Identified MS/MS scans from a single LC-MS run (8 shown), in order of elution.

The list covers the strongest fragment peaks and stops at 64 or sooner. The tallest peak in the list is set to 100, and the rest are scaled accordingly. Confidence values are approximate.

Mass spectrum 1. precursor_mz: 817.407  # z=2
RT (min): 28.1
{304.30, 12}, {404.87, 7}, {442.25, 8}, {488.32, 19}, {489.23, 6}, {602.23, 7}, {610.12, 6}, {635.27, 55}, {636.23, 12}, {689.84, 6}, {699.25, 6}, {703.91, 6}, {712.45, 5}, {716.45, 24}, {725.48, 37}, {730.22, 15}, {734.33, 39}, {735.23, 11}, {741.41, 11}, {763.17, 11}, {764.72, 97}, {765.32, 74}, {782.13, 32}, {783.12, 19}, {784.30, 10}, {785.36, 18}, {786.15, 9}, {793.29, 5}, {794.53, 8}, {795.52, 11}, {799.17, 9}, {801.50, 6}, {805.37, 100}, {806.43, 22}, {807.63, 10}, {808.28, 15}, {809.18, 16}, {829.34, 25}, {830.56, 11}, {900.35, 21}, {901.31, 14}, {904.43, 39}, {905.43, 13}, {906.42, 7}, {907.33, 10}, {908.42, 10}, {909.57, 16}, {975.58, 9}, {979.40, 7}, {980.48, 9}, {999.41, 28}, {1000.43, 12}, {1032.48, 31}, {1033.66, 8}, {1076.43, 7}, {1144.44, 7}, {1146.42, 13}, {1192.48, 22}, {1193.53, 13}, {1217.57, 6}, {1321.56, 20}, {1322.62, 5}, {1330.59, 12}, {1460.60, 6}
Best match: IAQEC[+57.0215]GAVAVM[+15.9949]ALER
Match confidence: very strong
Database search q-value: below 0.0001
Source protein: Pyridoxal 5'-phosphate synthase subunit PdxS (pdxS, A0ABT5UWK1)
Stretches of unproven order: I1-A2, E14-R15
Assignments:
805.37: y7
635.27: y5
904.43: y8
734.33: y6
725.48: y13++
1032.48: y10
999.41: b10
829.34: b8
716.45: y13-H2O++ or y6-H2O
806.43: y7 iso1
1192.48: y11
900.35: b9
1321.56: y12
488.32: y4 or y9++
730.22: b7
808.28: precursor-H2O++
901.31: b9 iso1
1193.53: y11 iso1
905.43: y8 iso1
1146.42: b11
304.30: y2
1000.43: b10 iso1
636.23: y5 iso1
1330.59: b13
735.23: y6 iso1
975.58: y9
442.25: b4
1033.66: y10 iso1
602.23: b5
1217.57: b12
1322.62: y12 iso1

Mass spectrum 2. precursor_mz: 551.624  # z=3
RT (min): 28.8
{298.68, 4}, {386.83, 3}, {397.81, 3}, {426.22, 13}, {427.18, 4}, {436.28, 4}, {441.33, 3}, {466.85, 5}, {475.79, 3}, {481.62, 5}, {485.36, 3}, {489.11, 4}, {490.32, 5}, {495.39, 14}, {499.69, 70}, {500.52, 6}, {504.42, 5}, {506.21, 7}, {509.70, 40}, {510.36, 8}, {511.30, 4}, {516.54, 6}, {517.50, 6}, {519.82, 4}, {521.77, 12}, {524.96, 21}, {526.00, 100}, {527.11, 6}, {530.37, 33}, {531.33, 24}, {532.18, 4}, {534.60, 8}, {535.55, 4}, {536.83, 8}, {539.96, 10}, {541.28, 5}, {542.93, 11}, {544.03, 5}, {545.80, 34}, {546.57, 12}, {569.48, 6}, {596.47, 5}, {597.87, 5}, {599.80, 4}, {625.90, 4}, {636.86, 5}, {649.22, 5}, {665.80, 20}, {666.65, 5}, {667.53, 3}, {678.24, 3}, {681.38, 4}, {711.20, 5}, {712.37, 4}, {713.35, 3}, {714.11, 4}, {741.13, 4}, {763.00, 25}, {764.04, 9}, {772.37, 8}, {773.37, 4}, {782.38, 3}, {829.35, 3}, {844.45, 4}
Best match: KYYVFAVADGLGGHR
Match confidence: very strong
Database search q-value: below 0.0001
Stretches of unproven order: Y2-A6, A8-D9, G10-L11, G12-R15
Assignments:
545.80: precursor-H2O+++
763.00: y14++
426.22: y4
772.37: b6
596.47: y6
773.37: b6 iso1
782.38: y8

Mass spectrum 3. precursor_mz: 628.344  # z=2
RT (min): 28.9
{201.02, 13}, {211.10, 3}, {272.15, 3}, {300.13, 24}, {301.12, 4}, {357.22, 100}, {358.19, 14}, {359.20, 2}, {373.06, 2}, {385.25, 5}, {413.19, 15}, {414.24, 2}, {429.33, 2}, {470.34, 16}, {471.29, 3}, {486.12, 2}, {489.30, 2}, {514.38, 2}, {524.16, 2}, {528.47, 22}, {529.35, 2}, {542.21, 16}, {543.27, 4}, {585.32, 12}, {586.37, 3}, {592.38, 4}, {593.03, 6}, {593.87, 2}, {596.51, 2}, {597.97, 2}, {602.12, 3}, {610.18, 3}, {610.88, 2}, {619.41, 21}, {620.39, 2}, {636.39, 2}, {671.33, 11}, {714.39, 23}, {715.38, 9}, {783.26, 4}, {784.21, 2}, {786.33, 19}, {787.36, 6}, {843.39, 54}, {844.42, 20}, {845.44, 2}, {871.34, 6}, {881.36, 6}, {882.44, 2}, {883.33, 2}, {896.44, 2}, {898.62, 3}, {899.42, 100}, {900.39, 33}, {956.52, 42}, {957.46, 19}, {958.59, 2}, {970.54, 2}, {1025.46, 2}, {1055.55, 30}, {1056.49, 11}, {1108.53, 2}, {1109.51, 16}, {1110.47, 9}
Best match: AEVIEEDIPIK
Match confidence: very strong
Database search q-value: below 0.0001
Source protein: Acyl-CoA dehydrogenase (acdA_1, A0A6N2YP58)
Stretches of unproven order: P9-I10
Assignments:
357.22: y3
899.42: b8
843.39: y7
956.52: y8
900.39: b8 iso1
1055.55: y9
300.13: b3
714.39: y6
528.47: y9++
619.41: precursor-H2O++
844.42: y7 iso1
957.46: y8 iso1
786.33: b7
470.34: y4
542.21: b5
1109.51: b10
413.19: b4
358.19: y3 iso1
201.02: b2
585.32: y5
1056.49: y9 iso1
671.33: b6
715.38: y6 iso1
1110.47: b10 iso1
787.36: b7 iso1
593.03: y10++
871.34: a8
881.36: b8-H2O
385.25: a4
543.27: b5 iso1
586.37: y5 iso1
471.29: y4 iso1
272.15: a3
414.24: b4 iso1
524.16: b5-H2O
882.44: b8-H2O iso1

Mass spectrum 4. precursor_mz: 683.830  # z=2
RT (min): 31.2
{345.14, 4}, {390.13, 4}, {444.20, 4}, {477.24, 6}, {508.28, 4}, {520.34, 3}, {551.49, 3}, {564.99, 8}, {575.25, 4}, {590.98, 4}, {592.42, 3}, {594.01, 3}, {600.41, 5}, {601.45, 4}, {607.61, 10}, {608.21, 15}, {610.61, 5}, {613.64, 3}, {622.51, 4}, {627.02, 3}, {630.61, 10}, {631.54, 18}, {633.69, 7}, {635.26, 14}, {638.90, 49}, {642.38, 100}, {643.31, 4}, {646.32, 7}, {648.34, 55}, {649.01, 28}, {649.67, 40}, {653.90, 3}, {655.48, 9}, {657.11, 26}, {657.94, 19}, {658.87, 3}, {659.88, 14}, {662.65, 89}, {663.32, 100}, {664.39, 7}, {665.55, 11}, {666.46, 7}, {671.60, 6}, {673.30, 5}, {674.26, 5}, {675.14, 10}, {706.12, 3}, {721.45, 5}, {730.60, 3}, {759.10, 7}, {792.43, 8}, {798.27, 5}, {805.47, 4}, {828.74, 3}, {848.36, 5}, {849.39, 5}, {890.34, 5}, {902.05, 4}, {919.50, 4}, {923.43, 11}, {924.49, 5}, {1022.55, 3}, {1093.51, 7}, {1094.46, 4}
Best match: LC[+57.0215]AVMALMSNEK
Match confidence: strong
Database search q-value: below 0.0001
Stretches of unproven order: L1-C2, N10-K12
Assignments:
608.21: y5
923.43: y8
792.43: y7
1093.51: y10
646.32: b6
477.24: y4
890.34: b8
924.49: y8 iso1
345.14: b3
1094.46: y10 iso1
390.13: y3
444.20: b4
575.25: b5
1022.55: y9

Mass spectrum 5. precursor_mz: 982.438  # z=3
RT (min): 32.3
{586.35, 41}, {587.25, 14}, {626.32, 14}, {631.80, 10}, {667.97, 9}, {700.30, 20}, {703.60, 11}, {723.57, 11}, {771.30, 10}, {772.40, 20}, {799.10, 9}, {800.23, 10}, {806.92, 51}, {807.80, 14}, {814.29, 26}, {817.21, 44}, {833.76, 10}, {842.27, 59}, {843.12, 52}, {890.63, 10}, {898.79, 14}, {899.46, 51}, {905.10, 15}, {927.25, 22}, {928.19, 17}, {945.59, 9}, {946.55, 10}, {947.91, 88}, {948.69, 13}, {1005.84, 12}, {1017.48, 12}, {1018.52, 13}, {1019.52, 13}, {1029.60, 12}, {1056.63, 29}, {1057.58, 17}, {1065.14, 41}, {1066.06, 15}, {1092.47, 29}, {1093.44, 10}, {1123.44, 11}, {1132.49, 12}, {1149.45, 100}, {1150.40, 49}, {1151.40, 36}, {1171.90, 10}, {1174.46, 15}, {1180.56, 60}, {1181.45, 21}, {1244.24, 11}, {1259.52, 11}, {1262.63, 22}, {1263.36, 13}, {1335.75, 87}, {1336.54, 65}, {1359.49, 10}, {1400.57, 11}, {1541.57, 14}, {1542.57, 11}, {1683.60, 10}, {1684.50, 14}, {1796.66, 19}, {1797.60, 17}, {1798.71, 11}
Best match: TDYC[+57.0215]NYPEEAAQVAAIGDYNNPNVEK
Match confidence: strong
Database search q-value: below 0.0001
Stretches of unproven order: T1-Y6, P7-V13, D18-Y19, P22-V24
Assignments:
1149.45: y10
1335.75: b24++
1180.56: b21++
842.27: b15++
806.92: b14++
1150.40: y10 iso1
817.21: b6
1065.14: y20++
586.35: y5
1092.47: y9
814.29: y7
1262.63: y11
927.25: b17++
700.30: y6
1796.66: b16
1797.60: b16 iso1
587.25: y5 iso1
898.79: b16++
1541.57: b13
1132.49: y10-NH3
1400.57: b25++
1123.44: b20++
1542.57: b13 iso1
631.80: y11++
1683.60: b15
771.30: b13++
800.23: b6-NH3
1093.44: y9 iso1

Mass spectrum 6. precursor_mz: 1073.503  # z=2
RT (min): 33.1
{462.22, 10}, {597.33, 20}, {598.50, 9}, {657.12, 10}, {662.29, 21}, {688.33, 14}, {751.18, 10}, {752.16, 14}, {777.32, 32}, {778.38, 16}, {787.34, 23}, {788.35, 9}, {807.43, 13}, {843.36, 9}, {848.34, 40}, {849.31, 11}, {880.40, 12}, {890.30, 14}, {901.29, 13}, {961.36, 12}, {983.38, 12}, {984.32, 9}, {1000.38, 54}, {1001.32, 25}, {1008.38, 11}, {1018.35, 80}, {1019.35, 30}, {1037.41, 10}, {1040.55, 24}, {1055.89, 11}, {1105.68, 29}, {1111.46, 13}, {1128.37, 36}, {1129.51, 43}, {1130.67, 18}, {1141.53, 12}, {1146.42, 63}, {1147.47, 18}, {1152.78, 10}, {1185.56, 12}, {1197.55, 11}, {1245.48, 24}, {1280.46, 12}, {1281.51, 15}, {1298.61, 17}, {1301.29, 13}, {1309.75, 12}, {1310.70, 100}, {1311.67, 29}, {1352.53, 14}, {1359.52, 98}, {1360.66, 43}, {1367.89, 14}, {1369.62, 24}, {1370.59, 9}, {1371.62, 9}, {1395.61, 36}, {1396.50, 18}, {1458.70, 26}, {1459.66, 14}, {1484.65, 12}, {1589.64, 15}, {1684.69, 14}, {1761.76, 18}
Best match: ADVVGDMVNVQGLADAEDEAK
Match confidence: very strong
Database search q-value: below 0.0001
Stretches of unproven order: A1-V4, G5-D6, A16-E17, D18-K21
Assignments:
1359.52: y13
1018.35: y10
1146.42: y11
1000.38: b10
1360.66: y13 iso1
848.34: y8
1128.37: b11
777.32: y7
1019.35: y10 iso1
1458.70: y14
1245.48: y12
1369.62: b14
787.34: b8
662.29: y6
1147.47: y11 iso1
1761.76: y17
1298.61: b13
778.38: y7 iso1
1281.51: b13-NH3
1589.64: y15
1684.69: b17
1352.53: b14-NH3
1459.66: y14 iso1
688.33: b7
901.29: b9
1111.46: b11-NH3
983.38: b10-NH3
1185.56: b12
961.36: y9
1484.65: b15
849.31: y8 iso1
462.22: y4
788.35: b8 iso1
1370.59: b14 iso1
984.32: b10-NH3 iso1

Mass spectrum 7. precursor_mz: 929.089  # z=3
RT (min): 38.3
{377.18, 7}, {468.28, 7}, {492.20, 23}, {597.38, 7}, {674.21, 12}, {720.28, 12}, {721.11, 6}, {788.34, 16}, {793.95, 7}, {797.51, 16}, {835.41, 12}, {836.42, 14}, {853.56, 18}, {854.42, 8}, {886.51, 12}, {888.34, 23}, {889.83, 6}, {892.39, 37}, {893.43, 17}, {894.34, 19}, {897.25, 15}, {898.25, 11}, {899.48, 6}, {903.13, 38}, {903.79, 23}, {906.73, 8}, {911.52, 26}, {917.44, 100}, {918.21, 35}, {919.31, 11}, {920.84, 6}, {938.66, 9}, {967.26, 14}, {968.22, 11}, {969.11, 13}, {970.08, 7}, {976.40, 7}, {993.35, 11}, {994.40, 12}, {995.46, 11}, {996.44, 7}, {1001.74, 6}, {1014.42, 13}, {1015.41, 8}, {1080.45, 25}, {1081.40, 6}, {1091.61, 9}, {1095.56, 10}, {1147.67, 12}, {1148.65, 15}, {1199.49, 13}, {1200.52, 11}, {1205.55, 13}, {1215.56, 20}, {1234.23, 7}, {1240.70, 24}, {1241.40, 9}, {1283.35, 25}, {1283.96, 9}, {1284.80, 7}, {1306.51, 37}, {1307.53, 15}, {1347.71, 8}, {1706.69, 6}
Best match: LQILEEC[+57.0215]GANAFMDLSTGDDIDAMR
Match confidence: very strong
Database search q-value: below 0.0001
Stretches of unproven order: L1-L4, E6-A9, N10-A11, M13-L15, D20-I21
Assignments:
892.39: y8
1306.51: b24++
1080.45: y10
1240.70: b23++
492.20: y4
853.56: b15++
893.43: y8 iso1
897.25: b16++
1014.42: b9
1199.49: b11
720.28: y6
674.21: b12++
1147.67: b21++
835.41: y7
886.51: b7 or y16++
1200.52: b11 iso1
993.35: y9
938.66: b17-H2O++
1015.41: b9 iso1
793.95: y14++
597.38: b5
468.28: b4
377.18: y3
1081.40: y10 iso1
721.11: y6 iso1

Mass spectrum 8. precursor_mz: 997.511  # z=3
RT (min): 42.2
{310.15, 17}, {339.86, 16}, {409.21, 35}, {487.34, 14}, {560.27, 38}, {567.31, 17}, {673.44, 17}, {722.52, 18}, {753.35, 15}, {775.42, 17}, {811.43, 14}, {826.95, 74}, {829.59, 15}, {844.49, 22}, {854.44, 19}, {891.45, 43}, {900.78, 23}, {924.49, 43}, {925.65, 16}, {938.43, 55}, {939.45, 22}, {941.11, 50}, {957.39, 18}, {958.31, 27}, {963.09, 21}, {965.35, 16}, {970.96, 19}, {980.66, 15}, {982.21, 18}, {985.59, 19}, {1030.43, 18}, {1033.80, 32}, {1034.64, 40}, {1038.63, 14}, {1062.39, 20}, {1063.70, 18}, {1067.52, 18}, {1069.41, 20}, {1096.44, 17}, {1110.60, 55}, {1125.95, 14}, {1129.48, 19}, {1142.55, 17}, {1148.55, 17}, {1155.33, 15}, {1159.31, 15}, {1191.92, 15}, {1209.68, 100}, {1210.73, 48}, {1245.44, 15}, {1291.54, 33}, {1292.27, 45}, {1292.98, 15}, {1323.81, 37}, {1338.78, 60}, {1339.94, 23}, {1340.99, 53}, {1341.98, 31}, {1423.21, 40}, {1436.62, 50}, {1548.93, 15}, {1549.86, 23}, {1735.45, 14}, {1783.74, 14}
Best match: VIQLLDEIGEVEPIFEVEADEDVVYK
Match confidence: strong
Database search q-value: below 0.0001
Stretches of unproven order: V1-L5, G9-E10, P13-I14, F15-V17, D20-V23, Y25-K26
Assignments:
1209.68: b11
826.95: y14++
1338.78: b12
938.43: y8
1110.60: b10
1340.99: b24++
941.11: y16++
1210.73: b11 iso1
924.49: b8
891.45: y15++
409.21: y3
1291.54: b23++
1033.80: y18++
1339.94: b12 iso1
939.45: y8 iso1
1062.39: b19++
1067.52: y9
567.31: b5
310.15: y2
1148.55: y10-H2O
775.42: b14++
925.65: b8 iso1
1155.33: y20++
1548.93: b14
811.43: b7

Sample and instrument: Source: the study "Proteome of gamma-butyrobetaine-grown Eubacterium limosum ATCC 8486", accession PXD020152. Species: Eubacterium limosum. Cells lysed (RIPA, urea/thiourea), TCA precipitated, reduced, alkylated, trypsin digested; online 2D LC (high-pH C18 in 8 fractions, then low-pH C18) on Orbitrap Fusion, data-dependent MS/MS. Proteolysis: trypsin. Instrument for these spectra: Orbitrap Fusion. Expect fragment mass errors of up to 0.5 m/z.